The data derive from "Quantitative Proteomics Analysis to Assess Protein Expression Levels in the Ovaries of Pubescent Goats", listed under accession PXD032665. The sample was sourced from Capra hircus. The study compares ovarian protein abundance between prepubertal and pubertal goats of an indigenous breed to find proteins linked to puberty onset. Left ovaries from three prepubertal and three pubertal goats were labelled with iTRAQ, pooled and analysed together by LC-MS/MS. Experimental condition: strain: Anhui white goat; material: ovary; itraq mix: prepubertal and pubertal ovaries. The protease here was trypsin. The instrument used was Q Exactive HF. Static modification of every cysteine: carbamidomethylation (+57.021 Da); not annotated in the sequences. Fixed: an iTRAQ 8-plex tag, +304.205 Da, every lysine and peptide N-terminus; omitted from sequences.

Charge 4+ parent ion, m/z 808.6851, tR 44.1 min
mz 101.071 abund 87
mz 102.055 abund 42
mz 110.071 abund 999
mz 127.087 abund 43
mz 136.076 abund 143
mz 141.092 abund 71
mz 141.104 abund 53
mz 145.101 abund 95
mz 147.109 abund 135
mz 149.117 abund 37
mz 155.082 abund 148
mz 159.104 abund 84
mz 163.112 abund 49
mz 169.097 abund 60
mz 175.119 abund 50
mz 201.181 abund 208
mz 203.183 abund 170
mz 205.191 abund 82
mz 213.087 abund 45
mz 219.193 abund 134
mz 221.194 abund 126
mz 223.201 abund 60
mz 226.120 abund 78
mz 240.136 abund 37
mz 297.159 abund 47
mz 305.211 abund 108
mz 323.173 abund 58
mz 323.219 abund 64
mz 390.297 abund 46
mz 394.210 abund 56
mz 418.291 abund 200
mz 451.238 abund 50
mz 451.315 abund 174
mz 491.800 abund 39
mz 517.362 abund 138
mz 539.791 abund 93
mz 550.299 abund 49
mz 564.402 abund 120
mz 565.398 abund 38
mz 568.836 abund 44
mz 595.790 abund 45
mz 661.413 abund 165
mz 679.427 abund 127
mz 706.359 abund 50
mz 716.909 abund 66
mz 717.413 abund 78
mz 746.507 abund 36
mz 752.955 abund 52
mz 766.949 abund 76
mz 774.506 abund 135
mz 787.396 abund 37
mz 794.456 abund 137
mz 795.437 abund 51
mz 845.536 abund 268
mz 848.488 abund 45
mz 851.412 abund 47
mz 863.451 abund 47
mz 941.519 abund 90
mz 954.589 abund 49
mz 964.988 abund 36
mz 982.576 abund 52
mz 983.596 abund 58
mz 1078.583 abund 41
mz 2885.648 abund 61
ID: LVSGIAHPGPAAGVYETTQHFN(+0.98)DIK [confident]
Molecular formula: C132[13C]14H227N37[15N]2O43
Precursor error: -2.2 ppm
Intensity explained: 60%
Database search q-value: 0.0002
Observed mass: 3230.711 Da
Residues the ladder does not order: S3-G4, P8-G9, P10-G13, V14-Q19
Fragment ions:
ion	m/z
imm. Q	101.07
imm. E	102.06
imm. H	110.07
PG-CO internal	127.09
imm. Y	136.08
PG internal	155.08
PA internal	169.10
GPA internal	226.12
whole tag	305.21
a1+	390.30
b1+	418.29
y1+	451.32
b7++	491.80
b2+	517.36
y6++	539.79
y2+	564.40
b9++	568.84
b4+	661.41
y3+	679.43
b13++	716.91
b13++ isotope	717.41
a5+	746.51
b5+	774.51
y4+	794.46
b6+	845.54
y5+	941.52
y6+	1078.58